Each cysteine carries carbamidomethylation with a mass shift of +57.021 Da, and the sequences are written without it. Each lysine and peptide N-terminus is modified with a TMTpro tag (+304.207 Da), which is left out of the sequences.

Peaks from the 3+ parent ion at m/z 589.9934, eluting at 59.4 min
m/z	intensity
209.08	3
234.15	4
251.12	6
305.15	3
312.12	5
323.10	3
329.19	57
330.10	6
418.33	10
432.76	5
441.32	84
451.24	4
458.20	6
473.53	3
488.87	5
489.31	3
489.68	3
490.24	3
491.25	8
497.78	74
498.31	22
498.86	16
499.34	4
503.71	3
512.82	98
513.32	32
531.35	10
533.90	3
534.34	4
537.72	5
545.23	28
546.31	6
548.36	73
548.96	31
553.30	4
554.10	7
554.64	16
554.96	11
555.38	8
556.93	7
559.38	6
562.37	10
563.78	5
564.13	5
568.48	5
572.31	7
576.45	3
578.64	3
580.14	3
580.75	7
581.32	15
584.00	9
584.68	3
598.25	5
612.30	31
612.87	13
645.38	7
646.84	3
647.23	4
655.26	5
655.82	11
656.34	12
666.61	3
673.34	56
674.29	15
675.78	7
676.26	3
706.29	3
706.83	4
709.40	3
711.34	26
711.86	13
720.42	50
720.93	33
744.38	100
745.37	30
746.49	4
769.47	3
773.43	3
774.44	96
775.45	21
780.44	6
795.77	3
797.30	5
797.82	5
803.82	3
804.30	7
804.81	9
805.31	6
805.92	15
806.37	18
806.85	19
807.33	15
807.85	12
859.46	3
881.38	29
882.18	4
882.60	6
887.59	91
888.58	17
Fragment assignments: y7 744.38; b7 2+ 512.82; b5 774.44; b6 887.59; y8 2+ 441.32; y9 2+ 497.78; b8 2+ 548.36; y3 329.19; y6 673.34; b11 2+ 720.42; b9 2+ 612.30; y7 13C 745.37; y8 881.38; y5 545.23; b11-H2O 2+ 711.34; b5 13C 775.45; b6 13C 888.58; y6 13C 674.29; b10 2+ 655.82; b2 531.35; b1 418.33; y10 2+ 562.37; parent-H2O 3+ 584.00; b4 645.38; y5 13C 546.31; y4 458.20
Top hit: LLGGEIHAQSEPGR
Est. probability: 99%
Modified residues: only the fixed ones
Monoisotopic mass: 1766.9600 Da
Mass error: -0.9 ppm
Share of listed intensity explained: 65%
Bond coverage: 10 of 13
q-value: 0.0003
Species: Streptomyces formicae
Observed mass: 1766.958 Da
Residues whose order the peaks leave open: P12-R14

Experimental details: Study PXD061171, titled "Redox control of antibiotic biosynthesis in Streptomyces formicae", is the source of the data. The biological source of the sample is Streptomyces formicae. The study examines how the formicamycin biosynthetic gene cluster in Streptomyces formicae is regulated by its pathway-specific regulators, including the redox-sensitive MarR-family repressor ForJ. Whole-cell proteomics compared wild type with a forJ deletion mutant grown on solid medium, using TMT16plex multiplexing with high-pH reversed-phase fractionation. The sample: material: whole-cell biomass; medium: SFM agar; time: 5 days growth. Protease used: trypsin. Run on Orbitrap Eclipse, fragmented with CID. The fragment scans are low resolution (about ±0.5 m/z).